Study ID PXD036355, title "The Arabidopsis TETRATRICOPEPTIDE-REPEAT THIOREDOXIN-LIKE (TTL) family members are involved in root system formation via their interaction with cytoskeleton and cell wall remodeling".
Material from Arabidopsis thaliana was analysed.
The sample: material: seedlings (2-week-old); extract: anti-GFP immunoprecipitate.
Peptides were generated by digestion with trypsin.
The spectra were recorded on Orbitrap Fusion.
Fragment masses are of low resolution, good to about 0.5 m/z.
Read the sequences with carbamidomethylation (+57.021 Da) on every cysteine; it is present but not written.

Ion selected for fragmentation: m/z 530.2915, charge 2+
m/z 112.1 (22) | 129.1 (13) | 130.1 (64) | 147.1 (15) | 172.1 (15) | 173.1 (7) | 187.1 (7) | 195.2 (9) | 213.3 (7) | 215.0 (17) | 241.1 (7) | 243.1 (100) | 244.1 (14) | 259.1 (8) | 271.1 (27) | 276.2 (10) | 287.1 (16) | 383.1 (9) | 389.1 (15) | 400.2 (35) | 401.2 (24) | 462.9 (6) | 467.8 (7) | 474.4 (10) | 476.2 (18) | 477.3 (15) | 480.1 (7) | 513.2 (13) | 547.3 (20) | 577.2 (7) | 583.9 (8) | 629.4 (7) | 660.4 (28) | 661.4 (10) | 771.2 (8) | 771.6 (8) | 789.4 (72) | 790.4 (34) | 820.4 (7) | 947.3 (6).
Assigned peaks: 147.1 [y1 +K] | 276.2 [y2 +E] | 389.1 [y3 +L] | 476.2 [y4 +S] | 547.3 [y5 +A] | 660.4 [y6 +I] | 789.4 [y7 +E] | 271.1 [b2 +[Delta:H(2)C(2)]-IM] | 400.2 [b3 +E] | 513.2 [b4 +I] | 129.1 [y1-H2O] | 130.1 [y1-NH3] | 259.1 [y2-NH3] | 112.1 [a1] | 243.1 [a2] | 661.4 [y6 13C] | 790.4 [y7 13C]
Likeliest peptide: [Delta:H(2)C(2)]-IMEIASLEK (0.85)
Modified residues: an acetaldehyde adduct on the N-terminus
Bonds covered: 7 of 8
Residues the ladder does not order: I1-M2